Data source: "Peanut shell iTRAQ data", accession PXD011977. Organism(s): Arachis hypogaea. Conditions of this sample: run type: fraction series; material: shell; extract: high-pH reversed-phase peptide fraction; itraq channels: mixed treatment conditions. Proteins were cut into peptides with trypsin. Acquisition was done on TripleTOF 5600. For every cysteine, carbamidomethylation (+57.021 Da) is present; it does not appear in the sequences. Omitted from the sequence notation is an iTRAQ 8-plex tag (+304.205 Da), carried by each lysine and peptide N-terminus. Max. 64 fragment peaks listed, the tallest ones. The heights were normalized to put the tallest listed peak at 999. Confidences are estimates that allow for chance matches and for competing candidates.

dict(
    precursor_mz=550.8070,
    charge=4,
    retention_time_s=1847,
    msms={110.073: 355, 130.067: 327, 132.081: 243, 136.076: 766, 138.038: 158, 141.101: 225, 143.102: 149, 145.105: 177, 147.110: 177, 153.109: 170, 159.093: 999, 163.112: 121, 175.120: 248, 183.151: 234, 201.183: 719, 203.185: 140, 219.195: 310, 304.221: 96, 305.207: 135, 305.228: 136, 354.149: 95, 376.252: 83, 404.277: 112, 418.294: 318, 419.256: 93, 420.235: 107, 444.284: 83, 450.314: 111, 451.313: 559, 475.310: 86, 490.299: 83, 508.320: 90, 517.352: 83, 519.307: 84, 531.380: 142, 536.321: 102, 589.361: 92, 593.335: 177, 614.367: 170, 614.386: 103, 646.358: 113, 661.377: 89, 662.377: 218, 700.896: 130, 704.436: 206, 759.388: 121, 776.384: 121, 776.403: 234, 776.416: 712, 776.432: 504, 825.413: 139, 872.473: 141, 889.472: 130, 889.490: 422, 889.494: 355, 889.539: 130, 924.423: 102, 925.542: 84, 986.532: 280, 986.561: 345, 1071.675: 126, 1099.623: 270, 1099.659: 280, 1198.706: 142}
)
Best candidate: RAEDIPLVSDWYK
Certainty: confident
Elemental formula: C87[13C]14H158N24[15N]2O28 | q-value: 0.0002 | From protein: MPN domain-containing protein (Ahy_A07g037399, A0A445CIN5) | Position in protein: 441-453
Marked peaks: {"immonium Y": 136.076, "immonium W": 159.093, "y1": 451.313, "y2": 614.386, "b10^2": 700.896, "b4-NH3": 759.388, "b4": 776.416, "b5-NH3": 872.473, "b5": 889.494, "b6": 986.561, "b7": 1099.659, "b8": 1198.706}